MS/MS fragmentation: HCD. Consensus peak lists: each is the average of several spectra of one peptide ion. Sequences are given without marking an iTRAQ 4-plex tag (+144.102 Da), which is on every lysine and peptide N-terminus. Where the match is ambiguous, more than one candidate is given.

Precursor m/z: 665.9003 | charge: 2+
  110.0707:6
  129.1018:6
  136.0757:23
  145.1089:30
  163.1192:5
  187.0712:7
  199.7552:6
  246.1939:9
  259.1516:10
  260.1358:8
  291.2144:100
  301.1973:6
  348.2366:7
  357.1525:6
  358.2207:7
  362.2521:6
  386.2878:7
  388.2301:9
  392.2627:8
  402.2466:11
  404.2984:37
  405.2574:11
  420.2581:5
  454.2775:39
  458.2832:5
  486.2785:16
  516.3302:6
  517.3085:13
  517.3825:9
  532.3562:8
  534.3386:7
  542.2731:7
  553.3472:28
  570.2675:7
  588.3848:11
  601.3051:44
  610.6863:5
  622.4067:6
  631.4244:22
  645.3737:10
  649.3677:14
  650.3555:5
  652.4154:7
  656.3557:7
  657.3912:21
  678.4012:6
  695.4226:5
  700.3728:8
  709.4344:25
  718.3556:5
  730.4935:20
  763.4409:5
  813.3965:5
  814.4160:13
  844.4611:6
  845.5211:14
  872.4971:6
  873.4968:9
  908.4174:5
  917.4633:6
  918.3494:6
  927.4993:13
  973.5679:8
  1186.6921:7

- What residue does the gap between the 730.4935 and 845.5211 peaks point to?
  Gap 115.0276: aspartate (D), residue mass 115.0269.

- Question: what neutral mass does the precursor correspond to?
  First m/z − 1.00728, then × 2: 1329.786 Da.

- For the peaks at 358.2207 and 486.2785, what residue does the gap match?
  The match is glutamine (Q): gap 128.0578, residue mass 128.0586.

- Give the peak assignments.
  145.11 -> tag ion, 259.15 -> b1, 291.21 -> y1, 358.22 -> b2, 386.29 -> y2-18, 404.30 -> y2, 458.28 -> a3, 486.28 -> b3, 517.38 -> y3, 601.31 -> b4, 631.42 -> y4, 657.39 -> parent-17^2+, 700.37 -> b5, 730.49 -> y5, 814.42 -> b6, 845.52 -> y6, 927.50 -> b7

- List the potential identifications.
  NVQDVNILK
Posterior probability: 0.99

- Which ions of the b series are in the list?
  b1, b2, b3, b4, b5, b6 and b7.

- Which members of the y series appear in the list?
  y1, y2, y3, y4, y5 and y6.

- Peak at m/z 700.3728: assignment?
  The identity of the m/z 700.3728 peak is b5: the first 5 residues (NVQDV), charge 1+.